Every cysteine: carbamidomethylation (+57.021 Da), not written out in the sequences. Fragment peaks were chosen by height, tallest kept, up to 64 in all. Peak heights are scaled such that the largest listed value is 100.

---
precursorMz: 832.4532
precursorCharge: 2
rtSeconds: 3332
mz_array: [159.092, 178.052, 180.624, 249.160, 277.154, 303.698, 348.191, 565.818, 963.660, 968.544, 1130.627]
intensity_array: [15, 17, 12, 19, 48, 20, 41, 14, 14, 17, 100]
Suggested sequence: YIAWPGQALGYLVGR [0.60]
Peak assignments: 159.09 imm W; 249.16 a2; 277.15 b2; 348.19 b3; 565.82 y11^2; 1130.63 y11

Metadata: Sample origin: Amycolatopsis mediterranei S699. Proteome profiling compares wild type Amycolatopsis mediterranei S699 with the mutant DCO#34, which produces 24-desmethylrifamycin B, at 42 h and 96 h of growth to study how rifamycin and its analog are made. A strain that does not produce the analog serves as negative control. Sample conditions: material: cells. The sample was digested using trypsin. Acquisition was done on Q Exactive.